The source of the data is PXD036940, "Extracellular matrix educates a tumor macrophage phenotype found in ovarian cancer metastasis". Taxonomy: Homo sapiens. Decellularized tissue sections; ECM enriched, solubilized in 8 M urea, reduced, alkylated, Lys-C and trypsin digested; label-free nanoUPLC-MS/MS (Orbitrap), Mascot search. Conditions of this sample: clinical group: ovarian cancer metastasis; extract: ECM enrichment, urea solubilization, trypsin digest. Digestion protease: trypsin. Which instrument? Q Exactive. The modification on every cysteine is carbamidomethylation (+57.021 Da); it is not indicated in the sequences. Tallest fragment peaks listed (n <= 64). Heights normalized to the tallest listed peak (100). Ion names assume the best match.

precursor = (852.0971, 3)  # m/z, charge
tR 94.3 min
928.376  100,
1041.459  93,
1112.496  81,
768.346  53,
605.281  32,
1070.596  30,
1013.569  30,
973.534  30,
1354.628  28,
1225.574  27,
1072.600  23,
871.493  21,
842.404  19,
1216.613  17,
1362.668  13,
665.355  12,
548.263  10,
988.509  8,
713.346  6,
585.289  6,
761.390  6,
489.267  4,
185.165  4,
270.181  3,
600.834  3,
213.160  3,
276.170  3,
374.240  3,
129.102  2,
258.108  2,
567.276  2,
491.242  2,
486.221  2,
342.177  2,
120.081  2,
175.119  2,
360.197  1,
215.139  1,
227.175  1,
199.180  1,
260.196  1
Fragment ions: y(1) at 175.119, y(3) at 360.197, y(4) at 491.242, y(5) at 548.263, y(6) at 605.281, y(7) at 768.346, y(8) at 928.376, y(9) at 1041.459, y(10) at 1112.496, y(11) at 1225.574, y(12) at 1354.628, b(2) at 213.160, b(9) at 973.534, b(10) at 1072.600, b(11)²⁺ at 600.834, b(12)²⁺ at 665.355, a(2) at 185.165, int(QE) at 258.108, int(FK) at 276.170, int(EVQE) at 486.221, int(PGTTEV) at 585.289, imm. F at 120.081
Suggested sequence: VLFKPGTTEVQELALCYGGMANR - 99%
Modified residues: only the fixed ones; Calculated mass: 2553.2720 Da; Cleavages seen: 14 of 22; Source protein: Xanthine dehydrogenase/oxidase (XDH, P47989); Precursor neutral mass: 2553.269 Da; Order taken from the database: V1-L2, F3-E9, A21-N22